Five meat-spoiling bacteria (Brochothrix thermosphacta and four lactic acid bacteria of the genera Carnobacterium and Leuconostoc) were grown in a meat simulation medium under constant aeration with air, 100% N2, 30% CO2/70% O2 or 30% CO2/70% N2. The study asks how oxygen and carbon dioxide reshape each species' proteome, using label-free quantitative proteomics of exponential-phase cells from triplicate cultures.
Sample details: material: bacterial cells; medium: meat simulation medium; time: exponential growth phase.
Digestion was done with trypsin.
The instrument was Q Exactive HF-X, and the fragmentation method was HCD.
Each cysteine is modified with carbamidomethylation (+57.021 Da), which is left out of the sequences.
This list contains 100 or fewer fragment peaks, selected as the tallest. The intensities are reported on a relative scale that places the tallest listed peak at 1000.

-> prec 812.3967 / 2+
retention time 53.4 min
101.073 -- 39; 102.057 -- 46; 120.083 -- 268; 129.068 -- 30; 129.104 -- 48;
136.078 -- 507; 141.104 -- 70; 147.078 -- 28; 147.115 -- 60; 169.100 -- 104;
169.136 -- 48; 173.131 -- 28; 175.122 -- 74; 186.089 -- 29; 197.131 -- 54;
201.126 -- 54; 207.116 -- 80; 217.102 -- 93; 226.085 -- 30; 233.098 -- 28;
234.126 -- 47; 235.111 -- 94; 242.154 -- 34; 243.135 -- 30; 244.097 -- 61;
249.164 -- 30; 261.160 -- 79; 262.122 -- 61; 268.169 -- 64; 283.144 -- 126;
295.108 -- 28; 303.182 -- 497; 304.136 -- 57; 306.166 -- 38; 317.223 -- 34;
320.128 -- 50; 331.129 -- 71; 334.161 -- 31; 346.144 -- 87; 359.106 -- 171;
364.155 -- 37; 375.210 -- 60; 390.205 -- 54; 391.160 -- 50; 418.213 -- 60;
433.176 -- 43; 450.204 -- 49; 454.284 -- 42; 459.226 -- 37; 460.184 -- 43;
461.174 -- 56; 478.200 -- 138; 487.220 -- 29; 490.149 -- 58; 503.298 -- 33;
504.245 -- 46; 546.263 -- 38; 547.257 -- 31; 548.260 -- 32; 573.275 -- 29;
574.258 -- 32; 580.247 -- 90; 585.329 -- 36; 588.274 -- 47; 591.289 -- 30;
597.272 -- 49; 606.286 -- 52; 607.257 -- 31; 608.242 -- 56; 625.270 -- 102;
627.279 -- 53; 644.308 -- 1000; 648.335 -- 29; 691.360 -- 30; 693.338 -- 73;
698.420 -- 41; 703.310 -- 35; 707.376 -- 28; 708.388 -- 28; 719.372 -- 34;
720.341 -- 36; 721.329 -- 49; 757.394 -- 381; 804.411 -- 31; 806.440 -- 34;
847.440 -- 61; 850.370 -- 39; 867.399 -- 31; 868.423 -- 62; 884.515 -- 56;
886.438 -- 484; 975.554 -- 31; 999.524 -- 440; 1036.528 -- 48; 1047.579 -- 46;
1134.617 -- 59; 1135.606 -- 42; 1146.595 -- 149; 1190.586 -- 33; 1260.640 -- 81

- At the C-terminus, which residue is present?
  Arginine [R].

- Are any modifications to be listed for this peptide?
  No modifications to list.

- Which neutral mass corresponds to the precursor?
  1622.779 Da; that is (m/z − 1.00728) times 2.

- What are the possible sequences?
  FSENFLEIPEDQR (confidence 99%)

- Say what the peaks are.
  175.122 y1 | 303.182 y2 | 418.213 y3 | 547.257 y4 | 644.308 y5 | 757.394 y6 | 886.438 y7 | 999.524 y8 | 1146.595 y9 | 1260.640 y10 | 235.111 b2 | 364.155 b3 | 478.200 b4 | 625.270 b5 | 867.399 b7 | 627.279 y5-NH3 | 868.423 y7-H2O | 217.102 b2-H2O | 346.144 b3-H2O | 460.184 b4-H2O | 461.174 b4-NH3 | 607.257 b5-H2O | 608.242 b5-NH3 | 720.341 b6-H2O | 721.329 b6-NH3 | 850.370 b7-NH3 | 207.116 a2 | 450.204 a4 | 597.272 a5 | 226.085 int(EN-H2O) | 234.126 int(NF-CO) | 243.135 int(LE) | 244.097 int(EN) | 262.122 int(NF) | 331.129 int(SEN) | 375.210 int(NFL) | 390.205 int(FLE) | 101.073 imm(Q) | 102.057 imm(E) | 120.083 imm(F)